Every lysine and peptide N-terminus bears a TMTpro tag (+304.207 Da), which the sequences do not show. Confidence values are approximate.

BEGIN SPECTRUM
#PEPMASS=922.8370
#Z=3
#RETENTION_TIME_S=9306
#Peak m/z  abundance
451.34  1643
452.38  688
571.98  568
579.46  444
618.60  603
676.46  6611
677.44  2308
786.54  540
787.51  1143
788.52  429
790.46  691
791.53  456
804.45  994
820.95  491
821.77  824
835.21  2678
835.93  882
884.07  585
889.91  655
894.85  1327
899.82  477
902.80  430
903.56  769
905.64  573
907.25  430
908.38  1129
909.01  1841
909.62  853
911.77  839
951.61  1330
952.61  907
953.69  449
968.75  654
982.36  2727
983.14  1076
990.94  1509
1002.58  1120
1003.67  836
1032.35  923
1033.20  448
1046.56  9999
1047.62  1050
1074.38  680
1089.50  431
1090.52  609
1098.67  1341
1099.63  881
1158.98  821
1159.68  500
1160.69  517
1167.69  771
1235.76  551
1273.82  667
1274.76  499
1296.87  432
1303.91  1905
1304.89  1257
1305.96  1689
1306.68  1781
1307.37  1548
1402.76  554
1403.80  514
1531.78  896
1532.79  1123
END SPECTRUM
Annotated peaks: 451.34 = y1 | 579.46 = y2 | 676.46 = y3 | 951.61 = y5 | 1098.67 = y6 | 1235.76 = y7 | 618.60 = y7 2+ | 790.46 = b4 | 903.56 = b5 | 1002.58 = b6 | 1089.50 = b7 | 1160.69 = b8 | 1273.82 = b9 | 1402.76 = b10 | 1531.78 = b11 | 835.21 = b12 2+ | 908.38 = b13 2+ | 982.36 = b14 2+ | 786.54 = y4-H2O | 787.51 = y4-NH3 | 1158.98 = b17 2+ or y17-NH3 2+ | 452.38 = y1 iso1 | 677.44 = y3 iso1 | 788.52 = y4-NH3 iso1 | 791.53 = b4 iso1 | 952.61 = y5 iso1 | 1003.67 = b6 iso1 | 1099.63 = y6 iso1 | 1274.76 = b9 iso1 | 1403.80 = b10 iso1
Peptide call: ELNELVSAIEEHFFQPQK 0.99
Modifications: only the fixed ones; Elemental formula: C114[13C]14H198N26[15N]4O37; Calculated mass: 2765.4885 Da; Precursor error: +0.2 ppm; Matched intensity: 46%; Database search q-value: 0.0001; Source protein: Phosphopentomutase (PGM2, Q96G03); Residues: 587-604; Observed mass: 2765.489 Da

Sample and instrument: Organism: Homo sapiens. Sample conditions: strain: HEK293T; material: cultured cells; extract: AHA-labelled newly synthesized proteins, streptavidin enrichment. Digestion protease: trypsin. Note that the data were acquired on Orbitrap Fusion Lumos with CID fragmentation. MS2 resolution: low (0.5 m/z tolerance).